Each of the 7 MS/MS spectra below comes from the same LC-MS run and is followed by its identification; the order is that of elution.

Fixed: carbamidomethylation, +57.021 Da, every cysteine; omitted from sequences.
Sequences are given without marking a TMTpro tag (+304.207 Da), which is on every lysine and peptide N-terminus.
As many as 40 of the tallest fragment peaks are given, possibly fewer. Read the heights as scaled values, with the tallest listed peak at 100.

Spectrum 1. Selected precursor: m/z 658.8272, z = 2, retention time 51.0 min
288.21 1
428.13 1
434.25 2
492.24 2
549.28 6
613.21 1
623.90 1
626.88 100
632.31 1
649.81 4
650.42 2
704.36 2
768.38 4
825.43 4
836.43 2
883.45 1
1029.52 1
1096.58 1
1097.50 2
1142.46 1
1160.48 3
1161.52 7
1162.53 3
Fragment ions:
492.24,y4
768.38,y6 +FE
434.25,b1 +E
549.28,b2 +D
825.43,b4 +FE
649.81,parent-H2O^2
Best match: EDFEAM[Oxidation]VR
Estimated confidence: 90%
Organism: Streptomyces formicae; Measured neutral mass: 1315.640 Da

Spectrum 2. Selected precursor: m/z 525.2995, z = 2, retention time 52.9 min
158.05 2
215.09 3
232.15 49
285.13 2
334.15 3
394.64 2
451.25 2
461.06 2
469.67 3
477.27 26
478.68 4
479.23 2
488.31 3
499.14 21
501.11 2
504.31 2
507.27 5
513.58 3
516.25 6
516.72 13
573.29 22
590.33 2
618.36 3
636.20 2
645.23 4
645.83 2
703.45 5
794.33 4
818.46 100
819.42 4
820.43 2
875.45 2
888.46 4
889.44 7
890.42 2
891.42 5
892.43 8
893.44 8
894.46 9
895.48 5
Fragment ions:
232.15,y2 +GR
573.29,y5 +LLD
477.27,b2 +GD
590.33,b3 +L
703.45,b4 +L
818.46,b5 +D
875.45,b6 +G
158.05,y1-NH3
215.09,y2-NH3
334.15,a1
819.42,b5 isotope
Best match: GDLLDGR
Estimated confidence: 99%
Organism: Streptomyces formicae; Measured neutral mass: 1048.584 Da

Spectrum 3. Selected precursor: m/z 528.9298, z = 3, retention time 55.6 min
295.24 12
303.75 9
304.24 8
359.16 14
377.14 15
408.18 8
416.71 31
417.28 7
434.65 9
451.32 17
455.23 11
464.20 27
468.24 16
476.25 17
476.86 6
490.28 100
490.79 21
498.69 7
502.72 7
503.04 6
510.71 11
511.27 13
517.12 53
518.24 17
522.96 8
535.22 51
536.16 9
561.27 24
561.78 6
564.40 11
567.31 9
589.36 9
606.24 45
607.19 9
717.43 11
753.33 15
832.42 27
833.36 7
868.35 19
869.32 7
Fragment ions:
304.24,y2 +ER
464.20,y3 +C
535.22,y4 +A
606.24,y5 +A
303.75,y5^2
753.33,y6 +F
377.14,y6^2
868.35,y7 +D
434.65,y7^2
498.69,y8^2 +Q
589.36,b3 +VNA
717.43,b4 +Q
832.42,b5 +D
416.71,b5^2
561.78,b8^2 +FAA
490.28,a2 or b6^2
517.12,b7-H2O^2 or y4-H2O
522.96,parent-H2O^3
536.16,y4 isotope
607.19,y5 isotope
833.36,b5 isotope
869.32,y7 isotope
Best match: VNAQDFAACER
Estimated confidence: 99%
Organism: Streptomyces formicae; Measured neutral mass: 1583.768 Da

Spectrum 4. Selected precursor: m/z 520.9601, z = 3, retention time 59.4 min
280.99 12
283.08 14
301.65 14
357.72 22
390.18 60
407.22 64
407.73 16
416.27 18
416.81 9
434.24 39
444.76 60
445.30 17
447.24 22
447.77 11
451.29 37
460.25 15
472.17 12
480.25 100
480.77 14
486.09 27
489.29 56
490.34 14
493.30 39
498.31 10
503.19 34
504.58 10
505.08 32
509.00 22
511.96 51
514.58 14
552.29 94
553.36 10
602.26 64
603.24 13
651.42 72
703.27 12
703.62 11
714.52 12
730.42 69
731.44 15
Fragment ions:
390.18,y4
505.08,y5 +D
602.26,y6 +P
301.65,y6^2
730.42,y8 +GA
444.76,b6^2
480.25,b7^2 +A
714.52,b4-H2O
603.24,y6 isotope
731.44,y8 isotope
Best match: LQVSVGAPDASGR
Estimated confidence: 90%
Organism: Streptomyces formicae; Measured neutral mass: 1559.858 Da

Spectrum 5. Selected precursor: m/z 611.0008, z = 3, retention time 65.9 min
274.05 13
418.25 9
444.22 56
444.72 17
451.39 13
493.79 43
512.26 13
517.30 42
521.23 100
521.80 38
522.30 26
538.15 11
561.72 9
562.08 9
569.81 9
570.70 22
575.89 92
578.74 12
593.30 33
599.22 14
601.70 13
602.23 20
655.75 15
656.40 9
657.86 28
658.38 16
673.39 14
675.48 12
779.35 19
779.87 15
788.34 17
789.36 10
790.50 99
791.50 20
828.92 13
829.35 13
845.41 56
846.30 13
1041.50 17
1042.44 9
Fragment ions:
274.05,y2 +VR
517.30,y4 +NE
673.39,y6 +GV
788.34,y7 +D
845.41,y8 +G
1041.50,y10 +PV
521.23,y10^2
578.74,y11^2 +D
418.25,b1 +I
675.48,b4 +VSA
790.50,b5 +D
444.22,b6^2 +P
493.79,b7^2 +V
779.35,b13^2
828.92,b14^2 +V
512.26,y10-H2O^2
569.81,y11-H2O^2
599.22,y5-NH3 or b10-H2O^2
657.86,y13^2 or b11^2
789.36,y7 isotope
791.50,b5 isotope
846.30,y8 isotope
1042.44,y10 isotope
Best match: IVSADPVGDGVNEVR
Estimated confidence: 99%
Organism: Streptomyces formicae; Measured neutral mass: 1829.981 Da

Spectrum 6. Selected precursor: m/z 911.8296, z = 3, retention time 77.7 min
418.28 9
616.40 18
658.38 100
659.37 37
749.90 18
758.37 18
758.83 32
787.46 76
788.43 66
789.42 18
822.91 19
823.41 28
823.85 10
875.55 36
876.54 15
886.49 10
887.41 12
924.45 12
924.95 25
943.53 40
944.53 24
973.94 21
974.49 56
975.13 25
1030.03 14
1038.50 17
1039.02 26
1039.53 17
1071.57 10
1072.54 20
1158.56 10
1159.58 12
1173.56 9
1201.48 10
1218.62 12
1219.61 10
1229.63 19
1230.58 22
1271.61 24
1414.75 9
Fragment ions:
658.38,y6
787.46,y7 +E
886.49,y8 +V
943.53,y9 +G
1071.57,y10 +Q
1218.62,y11 +F
418.28,b1 +I
616.40,b3 +VV
875.55,b6 +TAS
1229.63,b10
1414.75,b12 +GQ
758.83,b13^2 +T
924.95,b16^2 +FQG
974.49,b17^2 +V
1039.02,b18^2 +E
1173.56,b21^2 +PTA
822.91,b14-H2O^2
1158.56,b9 or y23^2
659.37,y6 isotope
876.54,b6 isotope
944.53,y9 isotope
1219.61,y11 isotope
Best match: IVVTASPDAAGQTFQGVEPTATIR
Estimated confidence: 99%
Organism: Streptomyces formicae; Measured neutral mass: 2732.467 Da

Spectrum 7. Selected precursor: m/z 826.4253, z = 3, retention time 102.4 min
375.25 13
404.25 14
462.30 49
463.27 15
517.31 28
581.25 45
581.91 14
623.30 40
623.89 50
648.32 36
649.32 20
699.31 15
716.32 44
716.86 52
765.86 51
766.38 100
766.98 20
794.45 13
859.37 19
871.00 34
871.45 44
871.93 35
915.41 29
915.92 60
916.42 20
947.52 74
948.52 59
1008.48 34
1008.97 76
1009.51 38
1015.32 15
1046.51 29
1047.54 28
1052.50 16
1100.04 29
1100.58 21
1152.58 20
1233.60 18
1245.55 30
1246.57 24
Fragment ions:
375.25,y3 +LSR
462.30,y4 +S
648.32,y5 +W
947.52,y8 +GEL
404.25,b1 +V
517.31,b2 +L
1245.55,b9
623.30,b9^2
766.38,b11^2 +WV
794.45,b12^2 +G
859.37,b13^2 +E
915.92,b14^2 +L
1008.97,b15^2 +W
1052.50,b16^2 +S
716.32,y12^2 or b10^2
1046.51,b7 or y9
1100.04,b17-H2O^2 or b17-NH3^2
463.27,y4 isotope
649.32,y5 isotope
1246.57,b9 isotope
Best match: VLPDSDDQAWVGELWSLSR
Estimated confidence: 90%
Organism: Streptomyces formicae; Measured neutral mass: 2476.254 Da

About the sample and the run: The sample under study is from Streptomyces formicae. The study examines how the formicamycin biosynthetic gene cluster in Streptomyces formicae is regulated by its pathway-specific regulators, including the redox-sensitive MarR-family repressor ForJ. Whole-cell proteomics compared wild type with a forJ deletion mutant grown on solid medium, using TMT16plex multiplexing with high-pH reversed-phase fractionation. The sample: material: whole-cell biomass; medium: SFM agar; time: 5 days growth. For digestion, trypsin was used. Instrument: Orbitrap Eclipse; fragmentation: CID. Expect fragment mass errors of up to 0.5 m/z.